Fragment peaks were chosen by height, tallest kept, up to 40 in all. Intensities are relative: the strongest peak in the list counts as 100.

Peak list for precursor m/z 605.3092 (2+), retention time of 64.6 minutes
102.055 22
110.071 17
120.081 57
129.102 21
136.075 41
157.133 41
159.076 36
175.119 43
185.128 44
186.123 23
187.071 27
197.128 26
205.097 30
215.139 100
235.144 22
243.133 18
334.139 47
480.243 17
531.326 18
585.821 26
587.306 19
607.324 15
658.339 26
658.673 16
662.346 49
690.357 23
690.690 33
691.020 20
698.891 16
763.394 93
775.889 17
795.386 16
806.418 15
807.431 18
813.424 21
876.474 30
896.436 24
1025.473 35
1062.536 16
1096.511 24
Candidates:
1) LAETDTVAFDK (90%)
Formula: C53H84N12O20; Theoretical neutral mass: 1208.5925 Da; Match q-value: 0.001; Observed mass: 1208.604 Da; Order taken from the database: D5-V7, A8-K11
Assignments:
| m/z | ion |
|---|---|
| 120.081 | imm F |
| 662.346 | y6-H2O+ |
| 185.128 | b2+ |
| 157.133 | a2+ |
| 1025.473 | y9+ |
| 896.436 | y8+ |
| 1096.511 | y10+ |
| 102.055 | imm E |
| 129.102 | y1-H2O+ |
| 480.243 | y4+ |
| 795.386 | y7+ |
Likely interfering peptide: FGEITGTEVTR (2+, m/z 605.31): y1+ 175.119, b2+ 205.097, b3+ 334.139, y7+ 763.394, y8+ 876.474, y10+ 1062.536

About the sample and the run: Cleavage enzyme: trypsin. Recorded with HCD fragmentation (instrument: Orbitrap Exploris 480).